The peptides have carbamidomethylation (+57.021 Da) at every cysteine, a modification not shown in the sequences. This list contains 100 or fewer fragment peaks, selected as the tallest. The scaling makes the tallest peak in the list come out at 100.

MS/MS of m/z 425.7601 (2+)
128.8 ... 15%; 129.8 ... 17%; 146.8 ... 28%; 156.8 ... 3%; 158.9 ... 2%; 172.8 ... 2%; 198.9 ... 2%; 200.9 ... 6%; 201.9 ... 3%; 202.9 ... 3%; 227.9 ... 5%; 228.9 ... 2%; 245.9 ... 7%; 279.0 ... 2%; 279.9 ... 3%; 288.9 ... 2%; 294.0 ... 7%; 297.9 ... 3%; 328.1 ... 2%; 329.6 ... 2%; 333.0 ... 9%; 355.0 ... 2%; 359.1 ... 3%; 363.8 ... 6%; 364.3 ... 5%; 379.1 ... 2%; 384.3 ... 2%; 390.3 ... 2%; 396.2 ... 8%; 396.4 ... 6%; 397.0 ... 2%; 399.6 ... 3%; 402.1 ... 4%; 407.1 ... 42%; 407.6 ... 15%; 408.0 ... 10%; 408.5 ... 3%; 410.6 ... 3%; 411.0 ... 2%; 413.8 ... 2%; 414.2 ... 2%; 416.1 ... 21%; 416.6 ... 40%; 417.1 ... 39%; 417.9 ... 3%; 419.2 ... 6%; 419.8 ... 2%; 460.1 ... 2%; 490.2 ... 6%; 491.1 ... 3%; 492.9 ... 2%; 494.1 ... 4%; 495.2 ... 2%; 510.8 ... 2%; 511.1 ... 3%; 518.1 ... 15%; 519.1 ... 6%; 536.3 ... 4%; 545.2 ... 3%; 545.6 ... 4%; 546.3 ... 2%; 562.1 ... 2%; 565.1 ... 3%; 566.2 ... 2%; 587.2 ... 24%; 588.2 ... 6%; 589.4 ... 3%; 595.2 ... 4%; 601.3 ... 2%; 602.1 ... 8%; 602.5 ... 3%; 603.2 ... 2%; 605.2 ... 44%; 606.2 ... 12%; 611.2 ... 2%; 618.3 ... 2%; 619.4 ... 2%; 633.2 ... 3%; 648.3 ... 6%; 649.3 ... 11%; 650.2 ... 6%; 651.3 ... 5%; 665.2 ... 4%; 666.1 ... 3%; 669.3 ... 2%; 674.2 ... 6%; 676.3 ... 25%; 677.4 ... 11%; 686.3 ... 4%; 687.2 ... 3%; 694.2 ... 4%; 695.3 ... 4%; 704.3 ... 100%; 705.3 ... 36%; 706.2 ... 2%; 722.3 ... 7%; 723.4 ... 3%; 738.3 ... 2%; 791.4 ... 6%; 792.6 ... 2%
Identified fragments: 146.8 is y1, 245.9 is y2, 333.0 is y3, 595.2 is y5, 694.2 is y6, 419.2 is b3, 518.1 is b4, 605.2 is b5, 704.3 is b6, 129.8 is y1-NH3, 402.1 is b3-NH3, 587.2 is b5-H2O, 686.3 is b6-H2O, 128.8 is a1 or y1-H2O, 676.3 is a6 or y6-H2O, 416.6 is precursor-H2O++, 519.1 is b4 13C, 606.2 is b5 13C, 705.3 is b6 13C
Candidates, best first: {"RVYVSVK": "very high"}
Mods: none; Calculated monoisotopic mass: 849.5072 Da; Mass error: -1.9 ppm; Explained intensity: 50%; Cleavages seen: 6 of 6; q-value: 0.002; Residues the ladder does not order: none

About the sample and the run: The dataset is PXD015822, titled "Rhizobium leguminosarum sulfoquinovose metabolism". The sample is from Rhizobium cf. leguminosarum. Experimental condition: material: whole cell lysate; treatment: sulfoquinovose. The protease here was trypsin. Run on LTQ Orbitrap Elite, fragmented with CID. Fragment m/z values are accurate only to about 0.5.